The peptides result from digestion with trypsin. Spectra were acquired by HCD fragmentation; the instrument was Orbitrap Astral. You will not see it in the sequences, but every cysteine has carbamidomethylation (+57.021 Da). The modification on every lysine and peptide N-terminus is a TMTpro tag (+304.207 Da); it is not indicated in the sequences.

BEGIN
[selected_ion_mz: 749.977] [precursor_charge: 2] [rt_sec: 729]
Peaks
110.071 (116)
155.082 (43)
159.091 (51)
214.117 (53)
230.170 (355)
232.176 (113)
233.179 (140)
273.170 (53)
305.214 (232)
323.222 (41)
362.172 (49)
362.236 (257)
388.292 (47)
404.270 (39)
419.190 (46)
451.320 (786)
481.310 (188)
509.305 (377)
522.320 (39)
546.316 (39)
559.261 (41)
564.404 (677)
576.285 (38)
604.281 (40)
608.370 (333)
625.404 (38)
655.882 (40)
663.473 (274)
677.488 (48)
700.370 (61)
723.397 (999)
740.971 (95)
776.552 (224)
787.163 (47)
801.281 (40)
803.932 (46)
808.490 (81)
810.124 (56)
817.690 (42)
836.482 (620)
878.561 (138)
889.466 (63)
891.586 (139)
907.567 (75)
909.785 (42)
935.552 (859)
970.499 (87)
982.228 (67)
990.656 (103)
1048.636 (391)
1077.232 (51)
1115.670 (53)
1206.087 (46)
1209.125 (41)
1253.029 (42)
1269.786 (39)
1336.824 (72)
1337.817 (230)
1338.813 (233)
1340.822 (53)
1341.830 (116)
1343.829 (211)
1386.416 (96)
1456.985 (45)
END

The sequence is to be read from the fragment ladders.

The precursor m/z of 749.977 at charge 2+ translates to a neutral mass of 1497.939 Da.

From a start of water plus a proton (19.018), the y ions read from the C-terminal end:
y1 451.320: +432.302 = K(+304.21)
y2 564.404: +113.084 = L/I
y3 663.473: +99.069 = V
y4 776.552: +113.079 = L/I
y5 891.586: +115.034 = D
y6 990.656: +99.070 = V
The gap from the last y ion to the whole peptide (MH+) is 508.29, which corresponds to a gap that could be F + G, after taking off the terminal +304.21

Stepping through the b ions from the N-terminus, beginning from a proton (1.007):
b1 362.236: +361.229 = G with the terminal +304.21
b2 509.305: +147.069 = F
b3 608.370: +99.065 = V
b4 723.397: +115.027 = D
b5 836.482: +113.085 = L/I
b6 935.552: +99.070 = V
b7 1048.636: +113.084 = L/I
Difference between MH+ less water and the last b ion: 432.30 = K(+304.21)

Spectrum assigned to GFVDLVIK (calc. 1497.942 Da). The masses do not tell L from I, so that choice is not read from the ladders.

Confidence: 0.99
Ions assigned:
305.21  intact tag
362.17  int(FVD)
362.24  b1
451.32  y1
481.31  a2
509.31  b2
564.40  y2
608.37  b3
663.47  y3
723.40  b4
740.97  precursor-H2O++
776.55  y4
808.49  a5
836.48  b5
891.59  y5
935.55  b6
990.66  y6
1048.64  b7